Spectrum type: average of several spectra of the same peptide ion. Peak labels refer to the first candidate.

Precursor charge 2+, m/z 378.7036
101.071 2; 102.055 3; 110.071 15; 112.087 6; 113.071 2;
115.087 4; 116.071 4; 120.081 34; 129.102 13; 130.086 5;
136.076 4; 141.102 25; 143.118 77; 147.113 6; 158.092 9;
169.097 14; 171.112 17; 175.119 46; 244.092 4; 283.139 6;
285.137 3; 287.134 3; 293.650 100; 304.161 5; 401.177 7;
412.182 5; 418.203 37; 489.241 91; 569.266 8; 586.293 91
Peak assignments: 102.055 (immonium E); 112.087 (immonium R-NH3); 141.102 (PA-CO internal); 143.118 (a2); 158.092 (y1-NH3); 169.097 (PA internal); 171.112 (b2); 175.119 (y1); 244.092 (NE internal); 283.139 (PAN internal); 285.137 (y5-NH3++); 287.134 (y2-NH3); 293.650 (y5++); 304.161 (y2); 401.177 (y3-NH3); 412.182 (PANE internal); 418.203 (y3); 489.241 (y4); 569.266 (y5-NH3); 586.293 (y5)
Candidate: AVPANER
Conf.: 0.99
Molecular formula: C31H53N11O11
Intensity explained: 86%
Protein match: CTP synthase (pyrG, P0A7E5)

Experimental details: The biological material was derived from Escherichia coli. MS2 fragmentation method: HCD.